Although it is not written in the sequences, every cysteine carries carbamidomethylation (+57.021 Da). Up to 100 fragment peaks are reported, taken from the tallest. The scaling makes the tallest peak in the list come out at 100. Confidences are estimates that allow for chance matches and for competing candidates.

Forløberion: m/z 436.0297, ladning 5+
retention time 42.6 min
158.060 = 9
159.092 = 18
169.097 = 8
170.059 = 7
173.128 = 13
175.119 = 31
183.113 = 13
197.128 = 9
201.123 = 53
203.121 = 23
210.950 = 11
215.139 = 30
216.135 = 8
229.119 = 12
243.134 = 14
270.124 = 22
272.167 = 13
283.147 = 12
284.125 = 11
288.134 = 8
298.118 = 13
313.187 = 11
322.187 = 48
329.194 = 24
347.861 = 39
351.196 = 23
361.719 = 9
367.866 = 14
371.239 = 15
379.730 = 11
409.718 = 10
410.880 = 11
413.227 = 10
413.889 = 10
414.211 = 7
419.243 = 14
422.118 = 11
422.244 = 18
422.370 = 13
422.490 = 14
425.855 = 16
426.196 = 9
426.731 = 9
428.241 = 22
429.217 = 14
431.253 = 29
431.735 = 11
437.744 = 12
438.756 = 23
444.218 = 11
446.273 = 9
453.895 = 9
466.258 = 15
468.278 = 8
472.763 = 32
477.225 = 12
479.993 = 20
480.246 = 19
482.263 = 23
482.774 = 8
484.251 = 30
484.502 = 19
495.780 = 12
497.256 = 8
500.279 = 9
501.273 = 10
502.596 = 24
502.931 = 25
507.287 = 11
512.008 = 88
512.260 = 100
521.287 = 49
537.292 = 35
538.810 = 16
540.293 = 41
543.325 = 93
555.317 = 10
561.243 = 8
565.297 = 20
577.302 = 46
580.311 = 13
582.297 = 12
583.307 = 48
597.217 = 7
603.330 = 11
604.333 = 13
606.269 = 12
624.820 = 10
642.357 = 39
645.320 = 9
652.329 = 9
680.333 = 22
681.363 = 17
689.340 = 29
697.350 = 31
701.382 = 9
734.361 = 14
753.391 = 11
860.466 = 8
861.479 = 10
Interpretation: LEWELKEEEKKKECAAR
Chance of being right: 0.99
Mods: only the fixed ones | Formula: C94H154N26O31S | Share of listed intensity explained: 19% | Protein's organism: Homo sapiens | Precursor neutral mass: 2175.112 Da
Peak identities:
ion	m/z
imm W	159.09
y(1)	175.12
a(2)	215.14
b(2)	243.13
b(3)	429.22
y(7)²⁺	431.74
y(4)	477.23
y(8)²⁺	495.78
y(12)³⁺	502.60
y(12)³⁺ 13C	502.93
y(13)³⁺	540.29
y(14)³⁺	583.31
y(5)	606.27
y(10)²⁺	624.82
y(11)-H2O²⁺	680.33
y(11)²⁺	689.34
y(6)	734.36
y(12)²⁺	753.39

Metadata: Species of origin: Homo sapiens. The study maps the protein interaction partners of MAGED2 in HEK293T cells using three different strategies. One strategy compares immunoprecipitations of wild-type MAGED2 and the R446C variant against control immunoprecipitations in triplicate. Recorded for this sample: strain: HEK293T; material: cells. Proteolysis: trypsin. Ions fragmented via HCD.